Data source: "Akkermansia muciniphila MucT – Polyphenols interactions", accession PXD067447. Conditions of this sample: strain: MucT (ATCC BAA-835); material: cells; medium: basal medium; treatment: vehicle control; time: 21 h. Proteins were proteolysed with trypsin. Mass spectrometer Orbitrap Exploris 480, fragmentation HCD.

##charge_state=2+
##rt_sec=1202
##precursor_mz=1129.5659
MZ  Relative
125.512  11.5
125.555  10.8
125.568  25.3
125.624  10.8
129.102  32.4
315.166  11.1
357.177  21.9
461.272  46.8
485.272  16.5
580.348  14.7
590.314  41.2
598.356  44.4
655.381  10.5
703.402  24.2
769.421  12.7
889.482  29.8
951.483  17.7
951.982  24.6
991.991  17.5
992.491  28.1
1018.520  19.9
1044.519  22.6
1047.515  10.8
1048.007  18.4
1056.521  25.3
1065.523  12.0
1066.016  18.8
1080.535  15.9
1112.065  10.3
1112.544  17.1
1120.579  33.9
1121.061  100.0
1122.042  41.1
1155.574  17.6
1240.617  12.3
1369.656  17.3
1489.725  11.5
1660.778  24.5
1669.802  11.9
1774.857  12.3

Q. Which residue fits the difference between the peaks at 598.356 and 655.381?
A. The distance between the peaks is 57.025, which fits the residue mass of glycine (G), 57.021.

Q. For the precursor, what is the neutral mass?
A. 2257.117 Da, from (m/z − 1.00728) × 2.

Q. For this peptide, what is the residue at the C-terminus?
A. K, that is, lysine.

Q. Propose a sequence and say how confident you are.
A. VAGEKLGNGNYHEWIEGKEK, 99%

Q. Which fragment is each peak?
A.
parent-17^2	1121.06
y4	461.27
b6	598.36
y5	590.31
parent-18^2	1120.58
y1-18	129.10
y7	889.48
b18^2 iso1	992.49
b19^2	1056.52
y16^2 iso1	951.98
y14	1660.78
y6	703.40
y18^2	1044.52
b4	357.18
y8	1018.52
b19-17^2	1048.01
y16^2	951.48
y9	1155.57
b18^2	991.99
b13	1369.66
b5	485.27
b6-18	580.35
b8	769.42
b12	1240.62
y12	1489.73
internal GEK	315.17
b19-18^2	1047.52
b7	655.38

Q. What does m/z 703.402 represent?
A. The peak at m/z 703.402 is the ion y6, which here means the last 6 residues (IEGKEK), charge 1+.

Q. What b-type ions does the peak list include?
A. b4, b5, b6, b7, b8, b12, b13, b18 and b19.

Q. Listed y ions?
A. y4, y5, y6, y7, y8, y9, y12, y14, y16 and y18.

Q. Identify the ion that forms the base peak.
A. The ion observed at m/z 1121.061 is parent-17^2. It represents the whole peptide after loss of ammonia.